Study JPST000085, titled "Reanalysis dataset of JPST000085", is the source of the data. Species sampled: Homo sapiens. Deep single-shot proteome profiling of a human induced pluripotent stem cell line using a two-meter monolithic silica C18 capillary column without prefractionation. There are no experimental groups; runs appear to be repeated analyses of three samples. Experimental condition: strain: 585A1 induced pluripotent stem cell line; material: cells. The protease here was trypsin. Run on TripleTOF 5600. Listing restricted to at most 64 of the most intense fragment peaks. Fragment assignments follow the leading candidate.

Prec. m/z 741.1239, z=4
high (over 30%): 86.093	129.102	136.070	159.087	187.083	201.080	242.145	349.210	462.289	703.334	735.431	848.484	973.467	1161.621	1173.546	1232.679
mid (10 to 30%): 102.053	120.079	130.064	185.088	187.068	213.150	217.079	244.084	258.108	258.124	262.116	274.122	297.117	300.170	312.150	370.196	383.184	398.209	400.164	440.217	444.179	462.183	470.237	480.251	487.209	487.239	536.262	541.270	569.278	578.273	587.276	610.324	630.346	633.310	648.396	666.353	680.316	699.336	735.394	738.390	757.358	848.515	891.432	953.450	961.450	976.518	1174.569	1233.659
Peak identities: 349.210 [y(3)]; 462.289 [y(4)]; 648.396 [y(6)]; 735.431 [y(7)]; 848.515 [y(8)]; 1232.679 [y(12)]; 703.334 [b(7)]; 973.467 [b(10)]; 1173.546 [b(12)]; 129.102 [y(1)-H2O]; 757.358 [b(8)-NH3]; 258.108 [internal GEA]; 262.116 [internal FGG]; 102.053 [immonium E]; 120.079 [immonium F]
Call: LQFGGEAAQAEAWAWLAANQLSSVITTK
How sure: 0.90
Lower-ranked matches: none
Chemical formula: C134H205N35O41 | Calculated monoisotopic mass: 2960.5032 Da | Explained intensity: 30% | Bond coverage: 9 of 27 | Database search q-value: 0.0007 | Source protein: Nuclear pore complex protein Nup160 (NUP160, Q12769) | Location: 1253-1280 | Species: Homo sapiens | Measured neutral mass: 2960.466 Da | Residues whose order the peaks leave open: L1-A7, A8-A10, E11-A12, W13-L16, A17-Q20, S23-V24, T26-K28